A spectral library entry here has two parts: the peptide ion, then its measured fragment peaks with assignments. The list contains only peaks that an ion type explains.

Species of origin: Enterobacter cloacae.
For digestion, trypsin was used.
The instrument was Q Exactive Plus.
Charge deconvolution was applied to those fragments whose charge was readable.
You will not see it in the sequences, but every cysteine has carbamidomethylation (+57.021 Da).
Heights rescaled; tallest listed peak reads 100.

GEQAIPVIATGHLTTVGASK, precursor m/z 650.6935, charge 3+
147.11	6	y1+
157.13	8	internal AI-CO
159.08	11	a2+
169.13	16	internal PV-CO
172.11	2	internal QA-CO
173.13	3	internal TV-CO
185.13	5	internal AI
187.07	16	b2+
197.13	22	internal PV
200.10	6	internal QA
201.12	2	internal TV
212.10	2	internal ATG-H2O
215.14	3	internal LT
216.13	2	y2-H2O+
228.13	3	internal VGA
230.11	4	internal ATG
234.15	7	y2+
258.11	3	internal EQ
310.21	11	internal IPV
313.19	5	internal QAI
315.13	21	b3+
358.17	8	a4+
362.20	9	y4+
368.16	2	b4-H2O+
369.15	2	b4-NH3+
381.25	7	internal AIPV
386.17	29	b4+
471.26	2	a5+
499.25	3	b5+
562.32	3	y6+
571.82	5	y12++
619.35	2	y13-H2O++
628.36	17	y13++
663.37	9	y7+
776.46	6	y8+
913.51	3	y9+
970.53	16	y10+
1071.59	24	y11+
1142.62	23	y12+
1255.70	12	y13+
1354.77	5	y14+
1433.82	9	y15-H2O+
1451.83	100	y15+
1564.91	8	y16+
1746.00	5	y18-H2O+
Conf.: 0.99

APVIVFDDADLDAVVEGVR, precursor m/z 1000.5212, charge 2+
141.10	7	a2+
158.09	1	y1-NH3+
169.10	16	b2+
169.13	8	internal PV-CO
175.12	8	y1+
185.17	4	internal VI-CO
197.13	14	internal PV
213.16	5	internal VI
240.17	6	a3+
250.16	3	b3-H2O+
268.17	39	b3+
310.21	16	internal PVI
331.21	10	y3+
353.26	17	a4+
378.13	1	internal FDD
381.25	31	b4+
409.28	8	internal PVIV
452.32	12	a5+
460.25	4	y4+
480.32	14	b5+
556.35	2	internal PVIVF
559.32	8	y5+
599.39	1	a6+
627.39	2	b6+
658.39	4	y6+
729.43	22	y7+
844.46	10	y8+
857.45	3	b8+
957.54	19	y9+
1043.51	2	b10+
1072.57	16	y10+
1143.60	22	y11+
1240.63	1	y12-H2O+
1258.63	26	y12+
1355.64	2	y13-H2O+
1373.66	43	y13+
1502.72	3	y14-H2O+
1520.73	100	y14+
1619.79	65	y15+
1732.88	20	y16+
1831.95	3	y17+
Conf.: 0.99

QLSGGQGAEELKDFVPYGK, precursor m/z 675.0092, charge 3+
145.06	5	internal SG
147.11	9	y1+
169.13	4	internal VP-CO
173.13	3	internal LS-CO
183.11	3	internal LS-H2O
186.09	4	internal GQ
186.12	6	y2-H2O+
187.11	3	y2-NH3+
197.13	29	internal VP
201.12	6	internal LS
202.08	3	internal SGG
204.13	25	y2+
214.16	29	a2+
224.14	5	b2-H2O+
225.12	6	b2-NH3+
233.13	5	internal PY-CO
242.15	9	b2+
243.11	3	internal GGQ
261.12	4	internal PY
263.10	3	internal DF
311.17	2	b3-H2O+
312.15	8	b3-NH3+
318.15	6	internal PYG
329.18	3	b3+
330.14	5	internal SGGQ
367.20	12	y3+
369.18	4	b4-NH3+
426.20	2	b5-NH3+
446.24	3	y4-H2O+
464.25	100	y4+
490.27	4	internal KDFV
553.28	3	b6-H2O+
563.32	5	y5+
610.30	4	b7-H2O+
681.33	6	b8-H2O+
710.39	6	y6+
810.37	8	b9-H2O+
825.41	22	y7+
953.51	15	y8+
1052.50	10	b11-H2O+
1066.60	3	y9+
1195.63	4	y10+
1295.63	7	b13-H2O+
1324.67	10	y11+
1452.74	41	y13+
1563.77	11	y14-NH3+
1580.79	5	y14+
1637.82	17	y15+
1677.82	6	y16-NH3+
1694.85	22	y16+
1764.86	7	y17-NH3+
1781.88	39	y17+
Conf.: 0.99

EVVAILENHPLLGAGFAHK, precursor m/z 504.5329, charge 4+
147.11	14	y1+
201.12	55	a2+
229.12	15	b2+
284.17	15	y2+
310.18	34	b3-H2O+
381.21	15	b4-H2O+
500.28	17	precursor-NH3++++
502.28	11	y4+
559.30	12	y5+
630.33	8	y6+
743.90	10	y14-NH3++
800.44	10	y8+
1010.58	71	y10+
1261.68	16	y12+
1373.71	54	y13-NH3+
1390.73	28	y13+
1503.81	100	y14+
1616.90	22	y15+
Conf.: 0.99